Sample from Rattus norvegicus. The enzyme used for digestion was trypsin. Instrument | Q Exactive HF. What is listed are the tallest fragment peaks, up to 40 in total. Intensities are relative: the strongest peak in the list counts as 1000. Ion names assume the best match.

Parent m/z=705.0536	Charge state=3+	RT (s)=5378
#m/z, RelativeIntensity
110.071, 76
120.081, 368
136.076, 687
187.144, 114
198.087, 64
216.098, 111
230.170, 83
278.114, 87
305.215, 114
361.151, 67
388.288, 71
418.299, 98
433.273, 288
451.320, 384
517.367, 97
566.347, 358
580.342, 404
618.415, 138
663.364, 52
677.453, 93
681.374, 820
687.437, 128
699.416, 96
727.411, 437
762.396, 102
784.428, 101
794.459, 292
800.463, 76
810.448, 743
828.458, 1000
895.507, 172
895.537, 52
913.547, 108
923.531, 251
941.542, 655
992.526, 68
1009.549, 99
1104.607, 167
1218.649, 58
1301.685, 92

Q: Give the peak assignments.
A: 451.320 (y(1)), 566.347 (y(2)), 681.374 (y(3)), 794.459 (y(4)), 895.507 (y(5)), 1009.549 (y(6)), 433.273 (b(1)), 580.342 (b(2)), 727.411 (b(3)), 828.458 (b(4)), 941.542 (b(5)), 1104.607 (b(6)), 1218.649 (b(7)), 663.364 (y(3)-H2O), 992.526 (y(6)-NH3), 810.448 (b(4)-H2O), 923.531 (b(5)-H2O), 1301.685 (b(8)-H2O), 699.416 (a(3)), 800.463 (a(4)), 913.547 (a(5)), 198.087 (internal NT-H2O), 216.098 (internal NT), 278.114 (internal YN), 120.081 (immonium F), 136.076 (immonium Y), 305.215 (tag ion)

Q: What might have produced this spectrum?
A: (+304.21)-QFFTLYNTLDDK(+304.21) (99%)

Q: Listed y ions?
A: y1, y2, y3, y4, y5 and y6.

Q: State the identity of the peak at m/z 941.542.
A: m/z 941.542 is assigned as b(5), that is, the first 5 residues (QFFTL), charge 1+.